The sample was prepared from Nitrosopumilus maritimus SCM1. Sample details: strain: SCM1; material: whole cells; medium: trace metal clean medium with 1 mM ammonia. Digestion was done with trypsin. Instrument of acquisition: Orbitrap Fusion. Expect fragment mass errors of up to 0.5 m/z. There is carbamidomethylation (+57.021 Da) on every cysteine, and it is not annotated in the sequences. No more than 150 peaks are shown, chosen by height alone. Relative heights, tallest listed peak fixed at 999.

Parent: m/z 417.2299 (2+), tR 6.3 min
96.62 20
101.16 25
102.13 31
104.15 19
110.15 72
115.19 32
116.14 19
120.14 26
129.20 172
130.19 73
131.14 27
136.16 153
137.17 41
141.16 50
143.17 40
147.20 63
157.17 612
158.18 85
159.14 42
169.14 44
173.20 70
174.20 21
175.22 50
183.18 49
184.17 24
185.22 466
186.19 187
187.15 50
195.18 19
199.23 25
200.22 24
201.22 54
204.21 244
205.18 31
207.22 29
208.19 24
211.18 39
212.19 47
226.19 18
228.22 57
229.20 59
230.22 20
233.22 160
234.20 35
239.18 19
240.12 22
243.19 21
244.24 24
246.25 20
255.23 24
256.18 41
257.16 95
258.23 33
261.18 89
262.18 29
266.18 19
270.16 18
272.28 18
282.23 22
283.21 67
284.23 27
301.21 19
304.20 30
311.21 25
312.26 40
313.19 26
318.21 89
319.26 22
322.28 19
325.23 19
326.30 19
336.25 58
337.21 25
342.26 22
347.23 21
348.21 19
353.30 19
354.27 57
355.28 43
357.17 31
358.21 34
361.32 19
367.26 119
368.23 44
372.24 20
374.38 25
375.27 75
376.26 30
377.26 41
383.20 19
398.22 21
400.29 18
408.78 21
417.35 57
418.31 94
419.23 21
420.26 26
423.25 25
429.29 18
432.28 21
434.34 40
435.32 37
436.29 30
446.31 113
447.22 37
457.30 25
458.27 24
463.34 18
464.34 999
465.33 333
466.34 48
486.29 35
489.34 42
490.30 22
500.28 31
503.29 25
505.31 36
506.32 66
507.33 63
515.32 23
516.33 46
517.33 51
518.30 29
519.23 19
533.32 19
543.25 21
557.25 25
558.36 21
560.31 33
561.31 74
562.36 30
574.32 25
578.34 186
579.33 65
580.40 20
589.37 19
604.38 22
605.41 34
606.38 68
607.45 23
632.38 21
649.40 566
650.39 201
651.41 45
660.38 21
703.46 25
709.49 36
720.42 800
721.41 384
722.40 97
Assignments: 147.20 -> y1; 204.21 -> y2; 367.26 -> y3; 464.34 -> y4; 578.34 -> y5; 649.40 -> y6; 720.42 -> y7; 185.22 -> b2; 256.18 -> b3; 129.20 -> y1-H2O; 446.31 -> y4-H2O; 157.17 -> a2; 228.22 -> a3; 136.16 -> Y immonium; 465.33 -> y4+i; 579.33 -> y5+i; 650.39 -> y6+i; 721.41 -> y7+i
Likeliest peptide: IAANPYGK
Chance of being right: 99%
Other contenders: -
PTMs: none
Formula: C38H60N10O11
Error: +1.1 ppm
Explained intensity: 53%
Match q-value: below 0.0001
Order taken from the database: none